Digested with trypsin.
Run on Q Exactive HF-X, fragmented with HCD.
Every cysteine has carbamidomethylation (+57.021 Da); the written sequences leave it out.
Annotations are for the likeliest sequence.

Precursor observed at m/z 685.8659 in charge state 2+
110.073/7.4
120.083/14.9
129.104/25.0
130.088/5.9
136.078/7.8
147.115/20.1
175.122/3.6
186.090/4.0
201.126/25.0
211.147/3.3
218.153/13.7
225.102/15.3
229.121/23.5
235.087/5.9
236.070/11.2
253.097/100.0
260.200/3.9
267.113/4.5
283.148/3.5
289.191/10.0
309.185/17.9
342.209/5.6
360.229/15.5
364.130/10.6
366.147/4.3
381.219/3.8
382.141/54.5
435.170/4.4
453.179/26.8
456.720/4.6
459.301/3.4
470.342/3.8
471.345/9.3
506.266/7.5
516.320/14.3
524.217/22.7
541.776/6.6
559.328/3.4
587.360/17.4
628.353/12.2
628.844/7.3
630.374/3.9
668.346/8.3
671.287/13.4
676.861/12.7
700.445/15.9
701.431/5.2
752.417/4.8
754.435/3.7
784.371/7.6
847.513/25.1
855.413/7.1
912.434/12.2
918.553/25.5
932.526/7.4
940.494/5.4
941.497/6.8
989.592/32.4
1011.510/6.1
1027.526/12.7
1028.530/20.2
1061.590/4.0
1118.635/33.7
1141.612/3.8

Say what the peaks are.
147.115: y(1) +K
218.153: y(2) +A
289.191: y(3) +A
360.229: y(4) +A
459.301: y(5) +V
516.320: y(6) +G
587.360: y(7) +A
700.445: y(8) +L
847.513: y(9) +F
918.553: y(10) +A
989.592: y(11) +A
1118.635: y(12) +E
628.353: y(13)^2+ +H
253.097: b(2) +DH
382.141: b(3) +E
453.179: b(4) +A
524.217: b(5) +A
671.287: b(6) +F
784.371: b(7) +L
855.413: b(8) +A
912.434: b(9) +G
456.720: b(9)^2+
1011.510: b(10) +V
541.776: b(11)^2+ +A
129.104: y(1)-18
130.088: y(1)-17
201.126: y(2)-17
342.209: y(8)-17^2+
235.087: b(2)-18
364.130: b(3)-18
435.170: b(4)-18
225.102: a(2)
676.861: precursor-18^2+
267.113: HE internal
110.073: imm(H)
120.083: imm(F)

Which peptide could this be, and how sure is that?
DHEAAFLAGVAAAK (prob. 0.99)